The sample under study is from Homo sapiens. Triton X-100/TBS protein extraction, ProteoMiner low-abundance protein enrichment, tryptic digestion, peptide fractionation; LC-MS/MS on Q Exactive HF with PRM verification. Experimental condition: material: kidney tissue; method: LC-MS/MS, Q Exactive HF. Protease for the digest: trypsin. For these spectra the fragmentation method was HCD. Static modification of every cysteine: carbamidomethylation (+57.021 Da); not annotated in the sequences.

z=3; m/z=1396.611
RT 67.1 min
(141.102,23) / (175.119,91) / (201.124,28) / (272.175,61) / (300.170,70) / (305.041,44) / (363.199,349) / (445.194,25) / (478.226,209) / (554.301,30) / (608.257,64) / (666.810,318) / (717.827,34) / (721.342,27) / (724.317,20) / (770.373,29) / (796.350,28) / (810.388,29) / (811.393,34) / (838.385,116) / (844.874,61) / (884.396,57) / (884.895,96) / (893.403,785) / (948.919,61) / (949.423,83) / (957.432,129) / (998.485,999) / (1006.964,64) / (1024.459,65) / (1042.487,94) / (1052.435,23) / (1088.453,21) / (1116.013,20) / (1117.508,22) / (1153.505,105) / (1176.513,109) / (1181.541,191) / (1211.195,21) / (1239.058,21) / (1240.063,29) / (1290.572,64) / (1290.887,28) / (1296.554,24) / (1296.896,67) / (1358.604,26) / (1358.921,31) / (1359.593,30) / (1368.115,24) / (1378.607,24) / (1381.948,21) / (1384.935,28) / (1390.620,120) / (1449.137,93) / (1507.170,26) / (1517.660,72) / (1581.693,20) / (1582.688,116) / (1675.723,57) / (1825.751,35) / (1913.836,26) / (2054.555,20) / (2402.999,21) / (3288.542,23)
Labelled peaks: y(1) 175.119; y(3) 363.199; y(4) 478.226; y(11) 1176.513; y(12)^2 666.810; y(13)^2 724.317; y(15)^2 796.350; y(16)^2 844.874; y(17)^2 893.403; y(18) 1913.836; y(18)^2 957.432; y(19)^2 1006.964; y(20)^2 1042.487; y(21)^2 1116.013; y(22)^2 1181.541; y(23)^2 1239.058; y(26)^2 1449.137; y(27)^2 1517.660; y(34)^3 1296.554; b(2) 300.170; b(7) 838.385; b(8) 1024.459; b(9) 1153.505; b(10) 1290.572; b(12) 1581.693; b(14) 1825.751; b(16)^2 1052.435; y(17)-H2O^2 884.396; y(17)-NH3^2 884.895; y(18)-NH3^2 948.919; y(25)-H2O^2 1358.604; a(2) 272.175; a(7) 810.388; a(7) 13C 811.393; y(18)-NH3^2 13C 949.423; y(34)^3 13C 1296.896; b(12) 13C 1582.688
Peptide call: LWEQSGHWEHYQEDMFAVQPPGSDRPPSSQSDDSTR at M+1
Confidence: good
Modified residues: none
Elemental formula: C180H256N52O63S
Theoretical neutral mass: 4185.8147 Da
Cleavages seen: 21 of 35
Order taken from the database: L1-W2, E3-H7, Y11-Q12, G22-S23, P26-D32, S34-T35